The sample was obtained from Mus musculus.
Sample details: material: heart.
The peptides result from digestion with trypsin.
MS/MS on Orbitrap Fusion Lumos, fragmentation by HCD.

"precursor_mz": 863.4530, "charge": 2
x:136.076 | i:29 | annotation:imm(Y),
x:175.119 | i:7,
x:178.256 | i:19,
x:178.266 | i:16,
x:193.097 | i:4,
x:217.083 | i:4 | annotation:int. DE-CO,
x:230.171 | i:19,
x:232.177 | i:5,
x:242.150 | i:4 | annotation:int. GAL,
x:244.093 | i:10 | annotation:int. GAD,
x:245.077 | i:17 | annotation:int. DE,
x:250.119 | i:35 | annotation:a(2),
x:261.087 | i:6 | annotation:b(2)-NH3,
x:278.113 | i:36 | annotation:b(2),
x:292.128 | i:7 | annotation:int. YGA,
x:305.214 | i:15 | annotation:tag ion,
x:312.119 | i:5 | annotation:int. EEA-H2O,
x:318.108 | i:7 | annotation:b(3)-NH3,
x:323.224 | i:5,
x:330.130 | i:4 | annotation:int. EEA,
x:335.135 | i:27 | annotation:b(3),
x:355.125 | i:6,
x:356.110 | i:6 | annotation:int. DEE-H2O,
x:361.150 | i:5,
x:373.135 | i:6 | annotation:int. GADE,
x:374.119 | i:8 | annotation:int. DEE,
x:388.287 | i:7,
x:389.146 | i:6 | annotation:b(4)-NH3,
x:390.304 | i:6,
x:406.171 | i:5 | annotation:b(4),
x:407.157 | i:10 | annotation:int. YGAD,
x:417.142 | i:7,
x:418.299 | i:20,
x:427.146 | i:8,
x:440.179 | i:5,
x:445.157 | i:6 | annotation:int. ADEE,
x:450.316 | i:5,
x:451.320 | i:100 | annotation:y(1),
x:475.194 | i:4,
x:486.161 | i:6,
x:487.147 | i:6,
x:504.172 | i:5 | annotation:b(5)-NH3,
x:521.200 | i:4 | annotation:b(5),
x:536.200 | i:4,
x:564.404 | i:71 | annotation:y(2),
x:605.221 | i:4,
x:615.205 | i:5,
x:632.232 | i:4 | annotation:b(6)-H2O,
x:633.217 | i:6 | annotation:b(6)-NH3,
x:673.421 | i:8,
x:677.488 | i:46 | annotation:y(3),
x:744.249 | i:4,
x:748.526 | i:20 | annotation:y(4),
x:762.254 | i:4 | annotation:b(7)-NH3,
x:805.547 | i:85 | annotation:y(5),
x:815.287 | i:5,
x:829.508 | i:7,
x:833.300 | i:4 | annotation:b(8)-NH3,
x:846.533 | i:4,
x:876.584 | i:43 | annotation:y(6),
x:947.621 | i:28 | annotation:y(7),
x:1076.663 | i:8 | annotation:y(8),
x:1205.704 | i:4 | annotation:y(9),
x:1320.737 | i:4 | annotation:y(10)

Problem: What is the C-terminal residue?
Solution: Lysine, K.

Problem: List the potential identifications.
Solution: NYGADEEAAGALLK[TMTpro] (prob. 0.99)

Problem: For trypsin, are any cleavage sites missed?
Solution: None present.

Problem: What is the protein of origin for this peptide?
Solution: Spectrin alpha chain, erythrocytic 1 (Spta1, P08032), residues 924 to 937.

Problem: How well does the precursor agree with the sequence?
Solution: Calculated m/z: 863.4526; error: +0.5 ppm.